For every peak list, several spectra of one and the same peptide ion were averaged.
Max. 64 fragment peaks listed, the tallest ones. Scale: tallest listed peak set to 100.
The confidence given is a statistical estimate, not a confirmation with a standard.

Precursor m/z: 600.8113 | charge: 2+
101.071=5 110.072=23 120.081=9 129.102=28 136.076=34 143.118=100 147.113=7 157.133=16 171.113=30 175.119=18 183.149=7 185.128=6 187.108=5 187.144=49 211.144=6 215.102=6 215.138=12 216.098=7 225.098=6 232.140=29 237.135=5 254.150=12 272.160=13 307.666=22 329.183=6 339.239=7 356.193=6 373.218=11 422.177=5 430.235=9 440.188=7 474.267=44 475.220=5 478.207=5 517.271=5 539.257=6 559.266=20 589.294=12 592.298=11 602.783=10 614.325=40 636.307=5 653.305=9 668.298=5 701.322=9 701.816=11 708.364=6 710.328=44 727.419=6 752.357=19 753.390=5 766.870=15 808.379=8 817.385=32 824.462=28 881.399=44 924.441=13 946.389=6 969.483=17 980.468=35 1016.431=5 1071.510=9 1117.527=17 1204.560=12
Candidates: {"RLNIPEMN(deam)GR": "90%"}
Formula: C49H85N17O16S
Explained intensity: 11%
Cleavages seen: 4 of 9
Stretches of unproven order: R1-N3, I4-E6, M7-N8
Interpreted peaks: {"175.119": "y1 +R", "232.140": "y2 +G", "478.207": "y4 +MN(deam)", "817.385": "y7 +IPE", "969.483": "b8", "592.298": "parent-NH3++"}

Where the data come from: The sample analysed here came from Escherichia coli. Method used for fragmentation: HCD.